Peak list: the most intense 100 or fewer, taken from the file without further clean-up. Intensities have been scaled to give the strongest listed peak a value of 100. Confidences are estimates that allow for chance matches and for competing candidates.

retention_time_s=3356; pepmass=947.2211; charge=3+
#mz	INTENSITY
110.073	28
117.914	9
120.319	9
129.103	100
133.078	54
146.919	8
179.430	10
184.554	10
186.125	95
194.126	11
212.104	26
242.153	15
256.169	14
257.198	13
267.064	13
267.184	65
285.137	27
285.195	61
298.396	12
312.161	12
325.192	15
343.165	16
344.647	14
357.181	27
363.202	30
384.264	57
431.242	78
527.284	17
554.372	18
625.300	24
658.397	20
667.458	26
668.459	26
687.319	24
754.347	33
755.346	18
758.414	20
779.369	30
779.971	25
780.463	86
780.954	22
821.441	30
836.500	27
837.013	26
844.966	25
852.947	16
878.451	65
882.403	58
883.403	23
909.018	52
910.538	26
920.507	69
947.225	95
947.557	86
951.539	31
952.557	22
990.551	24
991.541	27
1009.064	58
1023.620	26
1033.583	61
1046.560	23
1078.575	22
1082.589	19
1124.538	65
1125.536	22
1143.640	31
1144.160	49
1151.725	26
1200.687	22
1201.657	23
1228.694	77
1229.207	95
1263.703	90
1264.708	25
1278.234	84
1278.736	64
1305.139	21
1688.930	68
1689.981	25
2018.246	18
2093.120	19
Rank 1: GKVVGLIQDLKPNTIMVLVNYIHFK
How sure: 0.99
Chemical formula: C133H219N33O33S | Mass error: +7.8 ppm | Share of listed intensity explained: 59% | Bonds covered: 13 of 24 | Precursor neutral mass: 2838.641 Da | Order not shown by the fragments: G1-K2, G5-L6, Q8-D9, P12-I15, M16-V17, N20-I22, H23-K25
Annotation:
y3: 431.242
y6: 821.441
y7: 920.507
y8: 1033.583
y10: 1263.703
y14: 1688.930
y14++: 844.966
y15++: 909.018
y19++: 1143.640
y21++: 1228.694
y22++: 1278.234
b2: 186.125
b3: 285.195
b4: 384.264
b6: 554.372
b7: 667.458
b9: 910.538
b10: 1023.620
b11: 1151.725
y1-H2O: 129.103
y18-NH3++: 1078.575
b3-H2O: 267.184
b15-H2O++: 779.971
b15-NH3++: 780.463
b16-H2O: 1689.981
a3: 257.198
p+++: 947.225
internal-PN: 212.104
internal-IQ: 242.153
internal-VVG: 256.169
internal-HF: 285.137
internal-IQD: 357.181
immonium H: 110.073
p+++ isotope: 947.557
y10 isotope: 1264.708
y22++ isotope: 1278.736

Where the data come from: Organism(s): Homo sapiens. Protein digestion was performed with trypsin. Acquired with HCD fragmentation.